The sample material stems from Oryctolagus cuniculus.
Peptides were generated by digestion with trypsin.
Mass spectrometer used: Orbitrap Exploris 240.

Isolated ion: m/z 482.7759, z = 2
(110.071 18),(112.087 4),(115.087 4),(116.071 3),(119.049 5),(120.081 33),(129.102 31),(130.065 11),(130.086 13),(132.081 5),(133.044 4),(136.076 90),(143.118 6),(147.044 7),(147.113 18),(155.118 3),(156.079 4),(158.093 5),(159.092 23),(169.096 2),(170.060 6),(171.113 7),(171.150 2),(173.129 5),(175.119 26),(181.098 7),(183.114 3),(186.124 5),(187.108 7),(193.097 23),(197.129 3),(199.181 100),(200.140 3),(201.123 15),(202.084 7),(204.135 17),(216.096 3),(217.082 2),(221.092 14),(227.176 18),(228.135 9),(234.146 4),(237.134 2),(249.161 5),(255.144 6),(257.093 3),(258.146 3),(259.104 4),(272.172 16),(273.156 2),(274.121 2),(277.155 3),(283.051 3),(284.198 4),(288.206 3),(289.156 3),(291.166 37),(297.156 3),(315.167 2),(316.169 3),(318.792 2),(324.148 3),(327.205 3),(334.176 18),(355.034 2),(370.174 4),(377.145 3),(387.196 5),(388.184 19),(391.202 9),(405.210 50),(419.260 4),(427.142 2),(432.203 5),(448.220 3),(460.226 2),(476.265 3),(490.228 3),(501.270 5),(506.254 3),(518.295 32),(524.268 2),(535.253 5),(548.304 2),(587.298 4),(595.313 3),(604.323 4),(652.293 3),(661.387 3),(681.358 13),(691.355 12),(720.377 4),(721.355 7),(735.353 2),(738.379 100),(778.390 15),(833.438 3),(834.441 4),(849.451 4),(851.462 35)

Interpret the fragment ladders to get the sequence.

Neutral precursor mass: 963.537 Da, from m/z 482.7759 at charge 2+.

y ions, from the C-terminus, starting at water plus a proton (19.018):
y1 147.113: +128.095 = K
y2 204.135: +57.022 = G
y3 291.166: +87.031 = S
y4 405.210: +114.044 = N
y5 518.295: +113.085 = L/I
y6 681.358: +163.063 = Y
y7 738.379: +57.021 = G
y8 851.462: +113.083 = L/I
MH+ minus the last y ion: 113.08 = L/I

b series, read from the N-terminus, beginning at a proton (1.007):
b2 227.176: +226.169 = perhaps L/I + L/I
b3 284.198: +57.022 = G

The peptide comes out as ILGYINSGK, calculated mass 963.539 Da. Caveat: nothing in these steps tells L from I.

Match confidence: confident
Fragment ions: y1+ at 147.113, y2+ at 204.135, y3+ at 291.166, y4+ at 405.210, y5+ at 518.295, y6+ at 681.358, y7+ at 738.379, y8+ at 851.462, b2+ at 227.176, b3+ at 284.198, y1-H2O+ at 129.102, y1-NH3+ at 130.086, y2-H2O+ at 186.124, y2-NH3+ at 187.108, y3-H2O+ at 273.156, y4-H2O+ at 387.196, y4-NH3+ at 388.184, y5-NH3+ at 501.270, y7-NH3+ at 721.355, y8-NH3+ at 834.441, a2+ at 199.181, LG-CO internal at 143.118, LG internal at 171.113, GY-CO internal at 193.097, IN-CO internal at 200.140, NS internal at 202.084, GY internal at 221.092, IN internal at 228.135, YI-CO internal at 249.161, NSG internal at 259.104, YI internal at 277.155, INS-H2O internal at 297.156, INS internal at 315.167, LGY internal at 334.176, GYIN internal at 448.220, imm(Y) at 136.076